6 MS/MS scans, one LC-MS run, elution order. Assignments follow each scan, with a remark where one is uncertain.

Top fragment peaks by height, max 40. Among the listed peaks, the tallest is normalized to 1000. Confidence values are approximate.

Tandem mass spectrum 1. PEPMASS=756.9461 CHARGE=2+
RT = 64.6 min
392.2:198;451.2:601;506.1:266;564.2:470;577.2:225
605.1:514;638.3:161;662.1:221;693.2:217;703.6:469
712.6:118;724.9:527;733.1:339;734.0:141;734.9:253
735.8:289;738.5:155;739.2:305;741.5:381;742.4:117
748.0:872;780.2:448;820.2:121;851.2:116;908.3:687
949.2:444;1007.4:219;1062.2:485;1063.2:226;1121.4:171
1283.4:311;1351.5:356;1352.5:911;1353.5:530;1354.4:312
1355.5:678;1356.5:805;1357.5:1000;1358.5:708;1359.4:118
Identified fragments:
392.2 b_1
451.2 y_1
506.1 b_2
564.2 y_2
577.2 a_3
605.1 b_3
662.1 b_4
693.2 y_3
733.1 b_5
734.0 b_5 isotope
748.0 parent-H2O++
780.2 y_4
820.2 b_6
851.2 y_5
908.3 y_6
949.2 b_7
1007.4 y_7
1121.4 y_8
Candidate sequences:
  [TMTpro]-SNVGASELK[TMTpro] (secure)
Intensity explained: 40% | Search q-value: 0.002

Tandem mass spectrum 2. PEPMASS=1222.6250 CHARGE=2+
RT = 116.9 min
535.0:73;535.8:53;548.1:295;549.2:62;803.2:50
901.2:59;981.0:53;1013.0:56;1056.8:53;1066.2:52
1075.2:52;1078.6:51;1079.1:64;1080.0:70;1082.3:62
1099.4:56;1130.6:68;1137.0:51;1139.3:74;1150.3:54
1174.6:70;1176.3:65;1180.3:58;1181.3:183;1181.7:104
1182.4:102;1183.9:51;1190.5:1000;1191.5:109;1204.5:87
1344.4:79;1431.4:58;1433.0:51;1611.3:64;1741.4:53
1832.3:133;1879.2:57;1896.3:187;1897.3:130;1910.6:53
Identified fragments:
535.0 b_2
548.1 y_2
549.2 y_2 isotope
1082.3 b_7-H2O
1180.3 y_9
Candidate sequences:
  [TMTpro]-DDM[Oxidation]AFLSYTSGTTGQPK[TMTpro] isolated at M+1 (outside chance)

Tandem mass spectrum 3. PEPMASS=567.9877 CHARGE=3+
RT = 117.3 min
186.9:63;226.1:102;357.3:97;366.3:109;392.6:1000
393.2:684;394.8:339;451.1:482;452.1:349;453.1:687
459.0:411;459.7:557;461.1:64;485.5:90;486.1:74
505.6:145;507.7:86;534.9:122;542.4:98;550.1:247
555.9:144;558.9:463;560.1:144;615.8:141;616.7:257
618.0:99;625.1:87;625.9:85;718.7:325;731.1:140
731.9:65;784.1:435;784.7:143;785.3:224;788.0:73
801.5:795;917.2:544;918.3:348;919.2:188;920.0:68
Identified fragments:
366.3 b_4++
392.6 y_7++
459.7 b_6++
485.5 y_9++
507.7 b_7++
542.4 y_10++
558.9 y_5
618.0 b_3
731.1 b_4
784.1 y_7
917.2 b_6
918.3 b_6 isotope
Candidate sequences:
  [TMTpro]-LISIGEPQPDATR isolated at M+1 (uncertain)

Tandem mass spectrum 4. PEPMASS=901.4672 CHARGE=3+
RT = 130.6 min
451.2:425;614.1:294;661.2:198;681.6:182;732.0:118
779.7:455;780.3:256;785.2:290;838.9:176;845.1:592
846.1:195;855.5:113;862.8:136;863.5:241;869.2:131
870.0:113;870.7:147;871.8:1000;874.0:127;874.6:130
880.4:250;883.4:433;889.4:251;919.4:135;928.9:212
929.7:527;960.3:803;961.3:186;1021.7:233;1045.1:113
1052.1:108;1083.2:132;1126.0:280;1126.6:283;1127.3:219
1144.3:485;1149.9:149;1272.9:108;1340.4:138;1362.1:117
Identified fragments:
451.2 y_1
614.1 y_2
661.2 b_4
681.6 y_9++
779.7 y_11++
785.2 y_4
862.8 y_13-H2O++
871.8 y_13++
929.7 y_14++
960.3 b_7
961.3 b_7 isotope
1021.7 y_16++
1045.1 b_18++
1126.6 b_19++
1144.3 b_9
1340.4 b_11
Candidate sequences:
  [TMTpro]-GGELALDPSPVYNNAN[Deamidated]GNYK[TMTpro] (favoured)
  [TMTpro]-GGELALDPSPVYNN[Deamidated]ANGNYK[TMTpro] (outside chance)
  [TMTpro]-GGELALDPSPVYN[Deamidated]NANGNYK[TMTpro] (outside chance)
The peaks do not settle the modification site.

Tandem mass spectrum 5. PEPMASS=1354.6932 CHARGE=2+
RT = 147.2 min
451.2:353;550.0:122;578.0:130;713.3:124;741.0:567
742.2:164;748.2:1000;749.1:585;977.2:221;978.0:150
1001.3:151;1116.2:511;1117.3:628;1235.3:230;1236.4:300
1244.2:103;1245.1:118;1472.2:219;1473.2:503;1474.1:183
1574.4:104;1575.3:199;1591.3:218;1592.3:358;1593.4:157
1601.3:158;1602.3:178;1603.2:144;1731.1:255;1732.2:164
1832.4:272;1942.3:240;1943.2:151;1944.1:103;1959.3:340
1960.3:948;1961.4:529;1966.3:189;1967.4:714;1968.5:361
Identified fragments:
451.2 y_1
550.0 a_2 or y_2
578.0 b_2
713.3 a_3
741.0 b_3
748.2 y_4
749.1 y_4 isotope
977.2 y_6
978.0 y_6 isotope
1001.3 b_5
1116.2 b_6
1235.3 y_8
1244.2 b_7
Candidate sequences:
  [TMTpro]-SWYPYDQLDEETQPTVK[TMTpro] isolated at M+1 (secure)
Intensity explained: 35% | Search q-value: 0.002

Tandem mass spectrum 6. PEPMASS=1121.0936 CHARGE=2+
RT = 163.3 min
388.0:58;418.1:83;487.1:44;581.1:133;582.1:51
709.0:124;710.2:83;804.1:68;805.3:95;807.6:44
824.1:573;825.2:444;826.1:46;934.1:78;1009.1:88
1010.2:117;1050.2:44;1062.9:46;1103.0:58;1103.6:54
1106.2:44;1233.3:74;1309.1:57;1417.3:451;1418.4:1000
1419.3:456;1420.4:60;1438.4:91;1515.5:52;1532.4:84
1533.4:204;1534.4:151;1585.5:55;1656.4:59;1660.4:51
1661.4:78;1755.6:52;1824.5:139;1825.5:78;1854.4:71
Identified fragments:
388.0 y_4
418.1 b_1
487.1 y_5
581.1 b_2
582.1 b_2 isotope
709.0 b_3
804.1 y_8
824.1 b_4
1009.1 b_6
1417.3 y_14
1515.5 y_15-NH3
1532.4 y_15
1660.4 y_16
Candidate sequences:
  [TMTpro]-LYQN[Deamidated]GQIGEEFAVVGVGR (secure)
Intensity explained: 33% | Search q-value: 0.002

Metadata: Sample origin: Bacillus phage SPO1. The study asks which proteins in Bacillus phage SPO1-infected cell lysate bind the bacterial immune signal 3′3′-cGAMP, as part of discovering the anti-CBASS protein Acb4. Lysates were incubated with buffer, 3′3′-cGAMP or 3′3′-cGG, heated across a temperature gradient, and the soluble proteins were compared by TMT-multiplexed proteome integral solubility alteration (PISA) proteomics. Infected lysate plus ligand (200 µM) heated 48–58 °C; soluble fraction reduced, alkylated, precipitated, trypsin/LysC digested, TMTpro 16-plex labelled, pooled, high-pH fractionated (6); Orbitrap Eclipse with FAIMS, 180-min nanoLC, SPS-MS3 quantification. Experimental condition: material: phage-infected cell lysate; extract: soluble protein after heat treatment (PISA); multiplexed conditions: buffer control, 3′3′-cGAMP 200 µM, 3′3′-cGG 200 µM; heat gradient 48–58 °C. Digestion was done with trypsin. Data were collected with CID fragmentation on Orbitrap Eclipse. Fragment m/z values are accurate only to about 0.5.